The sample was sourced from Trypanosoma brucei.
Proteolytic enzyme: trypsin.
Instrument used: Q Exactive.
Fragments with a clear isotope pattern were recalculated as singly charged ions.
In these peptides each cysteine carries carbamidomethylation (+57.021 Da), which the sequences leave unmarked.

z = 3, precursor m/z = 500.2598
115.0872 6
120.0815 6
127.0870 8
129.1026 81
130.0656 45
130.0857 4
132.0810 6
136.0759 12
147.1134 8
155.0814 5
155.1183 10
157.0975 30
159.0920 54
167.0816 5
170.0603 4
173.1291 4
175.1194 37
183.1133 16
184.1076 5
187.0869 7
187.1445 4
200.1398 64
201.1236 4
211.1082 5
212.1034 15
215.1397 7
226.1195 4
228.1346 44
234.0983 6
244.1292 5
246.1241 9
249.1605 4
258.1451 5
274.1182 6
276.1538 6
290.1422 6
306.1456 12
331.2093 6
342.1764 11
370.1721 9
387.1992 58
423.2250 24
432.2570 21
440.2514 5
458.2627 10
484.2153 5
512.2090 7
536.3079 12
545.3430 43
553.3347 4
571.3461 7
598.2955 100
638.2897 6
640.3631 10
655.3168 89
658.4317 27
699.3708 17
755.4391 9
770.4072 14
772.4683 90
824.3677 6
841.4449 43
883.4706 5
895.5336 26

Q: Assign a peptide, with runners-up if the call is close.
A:
  DKTLLSWGPNPDR (prob. 0.98)

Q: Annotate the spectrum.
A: 159.0920 is immonium W; 175.1194 is y1; 226.1195 is b2-H2O; 244.1292 is b2; 370.1721 is y3-NH3; 387.1992 is y3; 440.2514 is b4-H2O; 458.2627 is b4; 484.2153 is y4-NH3; 553.3347 is b5-H2O; 571.3461 is b5; 598.2955 is y5; 638.2897 is y6-NH3; 640.3631 is b6-H2O; 655.3168 is y6; 824.3677 is y7-NH3; 883.4706 is b8-H2O